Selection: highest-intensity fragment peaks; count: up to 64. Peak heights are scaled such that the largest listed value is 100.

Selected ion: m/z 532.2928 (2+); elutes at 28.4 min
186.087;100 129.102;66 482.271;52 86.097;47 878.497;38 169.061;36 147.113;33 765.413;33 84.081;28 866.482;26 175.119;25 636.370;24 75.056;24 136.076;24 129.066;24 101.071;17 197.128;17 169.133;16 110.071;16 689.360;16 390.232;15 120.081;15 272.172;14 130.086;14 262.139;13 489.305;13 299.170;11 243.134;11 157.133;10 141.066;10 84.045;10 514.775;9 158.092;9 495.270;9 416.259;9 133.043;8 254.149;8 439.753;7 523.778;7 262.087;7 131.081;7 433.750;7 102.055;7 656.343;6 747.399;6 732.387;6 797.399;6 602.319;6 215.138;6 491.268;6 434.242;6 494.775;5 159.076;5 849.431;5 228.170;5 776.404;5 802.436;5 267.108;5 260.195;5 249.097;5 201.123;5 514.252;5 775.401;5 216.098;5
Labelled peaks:
147.113  y1
262.139  y2
390.232  y3
489.305  y4
636.370  y5
765.413  y6
878.497  y7
439.753  y7++
186.087  b2
299.170  b3
802.436  b7
129.102  y1-H2O
130.086  y1-NH3
747.399  y6-H2O
494.775  y8-H2O++
495.270  y8-NH3++
169.061  b2-NH3
656.343  b6-H2O
158.092  a2
523.778  precursor-NH3++
215.138  int. LE-CO
228.170  int. VK
243.134  int. LE
84.045  immonium E-H2O
84.081  immonium K-NH3
86.097  immonium L/I
101.071  immonium Q
102.055  immonium E
120.081  immonium F
Candidate: GQLEFVKDK
Est. probability: 99%
Formula: C48H78N12O15
Monoisotopic mass: 1062.5710 Da
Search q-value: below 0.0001
Order not fixed by the main ion series: G1-Q2

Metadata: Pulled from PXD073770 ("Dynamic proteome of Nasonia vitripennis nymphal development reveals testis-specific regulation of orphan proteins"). The sample is from Nasonia vitripennis. Proteomic profiling of heads, legs and testes of Nasonia vitripennis males across four successive pupal stages (white, red-eyed white, bicolor, black nymph), with a focus on testis differentiation. Each tissue and stage was sampled as three independent pools of 64 wasps. Enzyme: trypsin. The measurements were made on Q Exactive HF.